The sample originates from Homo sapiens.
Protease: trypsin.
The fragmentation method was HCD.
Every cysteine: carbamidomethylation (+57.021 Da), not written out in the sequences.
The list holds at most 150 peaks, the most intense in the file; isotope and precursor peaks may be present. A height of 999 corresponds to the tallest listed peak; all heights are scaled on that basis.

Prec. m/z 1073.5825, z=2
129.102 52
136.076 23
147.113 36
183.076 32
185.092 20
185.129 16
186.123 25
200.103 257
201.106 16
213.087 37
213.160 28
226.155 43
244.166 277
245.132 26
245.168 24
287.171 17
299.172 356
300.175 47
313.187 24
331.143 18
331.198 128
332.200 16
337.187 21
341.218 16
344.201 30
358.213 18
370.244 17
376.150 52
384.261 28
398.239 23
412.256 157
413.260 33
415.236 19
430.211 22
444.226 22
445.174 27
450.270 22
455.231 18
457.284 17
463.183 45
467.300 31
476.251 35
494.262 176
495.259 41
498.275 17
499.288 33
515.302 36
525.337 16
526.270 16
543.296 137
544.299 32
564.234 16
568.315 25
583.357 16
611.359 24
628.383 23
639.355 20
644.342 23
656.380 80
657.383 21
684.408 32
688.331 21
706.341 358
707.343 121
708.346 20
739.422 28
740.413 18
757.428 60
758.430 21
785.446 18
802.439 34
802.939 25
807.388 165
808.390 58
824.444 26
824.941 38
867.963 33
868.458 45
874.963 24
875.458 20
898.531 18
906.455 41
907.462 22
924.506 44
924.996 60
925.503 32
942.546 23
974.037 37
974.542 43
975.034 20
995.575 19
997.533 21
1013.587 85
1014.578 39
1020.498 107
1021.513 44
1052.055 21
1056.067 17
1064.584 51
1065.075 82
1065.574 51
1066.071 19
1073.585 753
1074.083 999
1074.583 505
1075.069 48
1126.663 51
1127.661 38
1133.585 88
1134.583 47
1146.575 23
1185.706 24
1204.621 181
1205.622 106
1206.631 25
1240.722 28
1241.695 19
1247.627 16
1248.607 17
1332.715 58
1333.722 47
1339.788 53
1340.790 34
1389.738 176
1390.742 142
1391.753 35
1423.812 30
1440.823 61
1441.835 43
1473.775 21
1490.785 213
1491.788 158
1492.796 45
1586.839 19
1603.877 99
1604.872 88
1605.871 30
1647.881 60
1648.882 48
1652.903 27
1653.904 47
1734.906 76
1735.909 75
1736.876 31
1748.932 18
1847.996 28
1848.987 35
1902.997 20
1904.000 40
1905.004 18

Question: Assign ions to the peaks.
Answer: y1+ at 147.113, y2+ at 244.166, y3+ at 331.198, y4+ at 494.262, y6+ at 706.341, y7+ at 807.388, y8+ at 906.455, y9+ at 1020.498, y10+ at 1133.585, y11+ at 1204.621, y12+ at 1332.715, y13+ at 1389.738, y14+ at 1490.785, y15+ at 1603.877, y15++ at 802.439, y16+ at 1734.906, y16++ at 867.963, y17+ at 1847.996, y17++ at 924.506, y18++ at 974.037, b2+ at 200.103, b3+ at 299.172, b4+ at 412.256, b5+ at 543.296, b6+ at 656.380, b7+ at 757.428, b9+ at 942.546, b10+ at 1013.587, b11+ at 1126.663, b13+ at 1339.788, b14+ at 1440.823, b16+ at 1652.903, b18+ at 1902.997, y1-H2O+ at 129.102, y2-H2O+ at 226.155, y3-H2O+ at 313.187, y4-H2O+ at 476.251, y6-H2O+ at 688.331, y15-NH3+ at 1586.839, b2-NH3+ at 183.076, b5-NH3+ at 526.270, b6-NH3+ at 639.355, b7-H2O+ at 739.422, b10-H2O+ at 995.575, a4+ at 384.261, a5+ at 515.302, a6+ at 628.383, parent-H2O++ at 1064.584, parent-NH3++ at 1065.075, parent++ at 1073.585, internal SP at 185.092, internal AL at 185.129, internal GK at 186.123, internal PD at 213.087, internal VL at 213.160, internal LM at 245.132, internal TGK at 287.171, internal QVL at 341.218, internal VLM at 344.201, internal GKAL at 370.244, internal PDY at 376.150, internal ALNV at 398.239, internal VLML at 457.284, internal PDYS at 463.183, Y immonium at 136.076, b2+ 13C at 201.106, y2+ 13C at 245.168, b3+ 13C at 300.175, y3+ 13C at 332.200, b4+ 13C at 413.260, b5+ 13C at 544.299, b6+ 13C at 657.383, y6+ 13C at 707.343, y6+ 13C2 at 708.346, b7+ 13C at 758.430, y15++ 13C at 802.939, y7+ 13C at 808.390, y16++ 13C at 868.458, y8+ 13C at 907.462, y18++ 13C at 974.542, parent-NH3++ 13C at 1065.574, parent-NH3++ 13C2 at 1066.071, parent++ 13C at 1074.083, parent++ 13C2 at 1074.583, b11+ 13C at 1127.661, y10+ 13C at 1134.583, y11+ 13C at 1205.622, y11+ 13C2 at 1206.631, y12+ 13C at 1333.722, b13+ 13C at 1340.790, y13+ 13C at 1390.742, y13+ 13C2 at 1391.753, b14+ 13C at 1441.835, y14+ 13C at 1491.788, y14+ 13C2 at 1492.796, y15+ 13C at 1604.872, y15+ 13C2 at 1605.871, b16+ 13C at 1653.904, y16+ 13C at 1735.909, y17+ 13C at 1848.987, b18+ 13C at 1904.000, b18+ 13C2 at 1905.004

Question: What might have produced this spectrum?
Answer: AQVLMLTGKALNVTPDYSPK (confidence 0.99)

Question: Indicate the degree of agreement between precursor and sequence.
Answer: A theoretical m/z of 1073.5825 puts the error at 0.0 ppm.

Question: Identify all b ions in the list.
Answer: b2, b3, b4, b5, b6, b7, b9, b10, b11, b13, b14, b16 and b18.